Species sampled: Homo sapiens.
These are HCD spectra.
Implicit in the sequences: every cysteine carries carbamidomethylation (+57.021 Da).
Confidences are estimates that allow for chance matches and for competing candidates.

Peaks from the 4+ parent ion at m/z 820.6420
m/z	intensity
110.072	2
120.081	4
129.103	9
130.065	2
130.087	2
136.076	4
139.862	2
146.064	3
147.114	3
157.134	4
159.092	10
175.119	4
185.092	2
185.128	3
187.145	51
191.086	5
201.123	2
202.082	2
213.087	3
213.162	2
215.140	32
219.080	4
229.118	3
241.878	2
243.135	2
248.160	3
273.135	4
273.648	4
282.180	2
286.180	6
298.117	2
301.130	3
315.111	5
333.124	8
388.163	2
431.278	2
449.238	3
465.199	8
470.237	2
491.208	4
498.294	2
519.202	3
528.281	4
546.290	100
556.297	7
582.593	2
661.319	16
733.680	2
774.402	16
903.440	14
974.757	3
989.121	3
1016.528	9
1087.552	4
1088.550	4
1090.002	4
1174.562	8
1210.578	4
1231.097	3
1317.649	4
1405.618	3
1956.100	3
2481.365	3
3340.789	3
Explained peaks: 147.11 y1, 248.16 y2, 449.24 y4, 546.29 y5, 273.65 y5++, 661.32 y6, 774.40 y7, 903.44 y8, 1016.53 y9, 1087.55 y10, 129.10 y1-H2O, 130.09 y1-NH3, 528.28 y5-H2O, 157.13 AI-CO internal, 185.09 PS internal, 185.13 AI internal, 191.09 MS-CO internal, 201.12 ID-CO internal, 202.08 SN internal, 213.09 DP internal, 215.14 LE-CO internal, 219.08 MS internal, 229.12 ID internal, 243.14 LE internal, 273.14 NW-CO internal, 301.13 NW internal, 315.11 MSN-H2O internal, 333.12 MSN internal, 388.16 SNW internal, 519.20 MSNW internal, 159.09 W immonium, 1088.55 y10 13C
Peptide matches:
1. [Carbamyl]-GACKLKMSNWQGAIDSCLEALELDPSNTK [0.90]
Modified residues: carbamylation on the N-terminus | Chemical formula: C137H223N39O48S3 | Mass error: +0.6 ppm | Protein match: Peptidyl-prolyl cis-trans isomerase D (PPID, Q08752) | Organism: Homo sapiens | Neutral mass: 3278.539 Da | Order not fixed by the main ion series: G1-E19, S26-N27